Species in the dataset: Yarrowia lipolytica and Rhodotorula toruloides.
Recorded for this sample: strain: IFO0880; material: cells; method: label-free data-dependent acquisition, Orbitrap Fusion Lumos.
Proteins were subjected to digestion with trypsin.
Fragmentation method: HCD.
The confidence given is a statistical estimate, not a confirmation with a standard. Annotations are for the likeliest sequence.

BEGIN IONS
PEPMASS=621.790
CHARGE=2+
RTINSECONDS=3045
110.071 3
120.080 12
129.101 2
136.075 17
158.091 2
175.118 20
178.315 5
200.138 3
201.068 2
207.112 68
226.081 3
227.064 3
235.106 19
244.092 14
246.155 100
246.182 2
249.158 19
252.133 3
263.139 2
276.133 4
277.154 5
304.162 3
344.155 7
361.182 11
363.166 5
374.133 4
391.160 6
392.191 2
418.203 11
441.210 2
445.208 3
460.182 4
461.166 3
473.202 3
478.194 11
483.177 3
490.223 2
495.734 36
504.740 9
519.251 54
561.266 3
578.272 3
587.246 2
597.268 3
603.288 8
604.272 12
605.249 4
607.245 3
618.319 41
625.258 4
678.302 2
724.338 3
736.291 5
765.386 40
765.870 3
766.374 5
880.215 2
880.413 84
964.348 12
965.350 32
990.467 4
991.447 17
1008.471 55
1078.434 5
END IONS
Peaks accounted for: y7 880.413, a2 207.112, y8 1008.471, y4 519.251, y5 618.319, y6 765.386, y8-H2O 2+ 495.734, y1 175.118, b2 235.106, y8-NH3 991.447, internal-QD 244.092, Imm-F 120.080, b4 478.194, y3 418.203, y8 2+ 504.740, internal-FQD 391.160, b3 363.166, b5 625.258, b4-H2O 460.182, internal-FQ 276.133, y8-H2O 990.467, a5 597.268, b4-NH3 461.166, b5-H2O 607.245, y2 304.162, y9 2+ 578.272, y1-NH3 158.091
Putative peptide: SFQDFVTNER
Confidence in the match: 0.99
Runners-up: none
Formula: C54H79N15O19; Calculated monoisotopic mass: 1241.5677 Da; Share of listed intensity explained: 64%; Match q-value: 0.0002; Order not shown by the fragments: none
Looks chimeric with: YLC(+125.05)MDEADR, charge 2, m/z 620.75; its peaks: b2 277.154, y3 361.182, y4 490.223, y5 605.249, y6 736.291, y7 964.348